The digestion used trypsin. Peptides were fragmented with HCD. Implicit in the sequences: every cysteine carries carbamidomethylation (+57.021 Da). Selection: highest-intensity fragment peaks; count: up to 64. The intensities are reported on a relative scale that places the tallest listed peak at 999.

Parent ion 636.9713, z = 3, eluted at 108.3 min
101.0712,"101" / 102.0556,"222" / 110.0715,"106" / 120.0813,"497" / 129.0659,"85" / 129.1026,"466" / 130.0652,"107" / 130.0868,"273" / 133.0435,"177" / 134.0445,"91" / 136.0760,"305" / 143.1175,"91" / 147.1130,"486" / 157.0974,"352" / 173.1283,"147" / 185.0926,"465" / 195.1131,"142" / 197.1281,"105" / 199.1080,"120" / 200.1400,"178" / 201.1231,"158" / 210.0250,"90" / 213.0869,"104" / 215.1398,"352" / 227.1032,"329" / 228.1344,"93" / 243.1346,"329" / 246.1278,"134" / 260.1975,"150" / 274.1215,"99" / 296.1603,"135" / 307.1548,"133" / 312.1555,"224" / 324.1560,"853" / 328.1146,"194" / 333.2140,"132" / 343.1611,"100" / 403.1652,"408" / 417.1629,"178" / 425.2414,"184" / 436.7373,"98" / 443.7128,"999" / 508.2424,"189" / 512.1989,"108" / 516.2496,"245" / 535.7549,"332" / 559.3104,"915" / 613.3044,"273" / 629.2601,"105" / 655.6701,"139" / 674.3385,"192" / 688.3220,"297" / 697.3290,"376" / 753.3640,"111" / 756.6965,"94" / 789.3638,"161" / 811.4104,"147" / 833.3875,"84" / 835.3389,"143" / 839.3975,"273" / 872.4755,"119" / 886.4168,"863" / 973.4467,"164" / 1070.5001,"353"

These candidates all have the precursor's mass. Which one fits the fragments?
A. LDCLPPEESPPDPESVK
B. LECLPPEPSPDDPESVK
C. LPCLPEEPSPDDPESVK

It's B: LECLPPEPSPDDPESVK. Matching b and y ions: 4 for A, 16 for B and 11 for C.

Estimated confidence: 99%
Fragment matches: 102.0556 [imm E]; 129.1026 [y1-H2O]; 130.0868 [y1-NH3]; 133.0435 [imm C(cam)]; 147.1130 [y1]; 157.0974 [int(PS-CO)]; 185.0926 [int(PS)]; 195.1131 [int(PP)]; 199.1080 [int(PE-CO)]; 213.0869 [int(PD)]; 215.1398 [a2]; 227.1032 [int(PE)]; 243.1346 [b2]; 246.1278 [int(CL-CO)]; 274.1215 [int(CL)]; 324.1560 [int(PPE)]; 328.1146 [int(PDD)]; 333.2140 [y3]; 403.1652 [b3]; 443.7128 [y8(2+)]; 508.2424 [int(PPEPS)]; 512.1989 [int(PSPDD)]; 516.2496 [b4]; 535.7549 [y10(2+)]; 559.3104 [y5]; 613.3044 [b5]; 674.3385 [y6]; 688.3220 [y13-H2O(2+)]; 697.3290 [y13(2+)]; 789.3638 [y7]; 839.3975 [b7]; 886.4168 [y8]; 973.4467 [y9]; 1070.5001 [y10]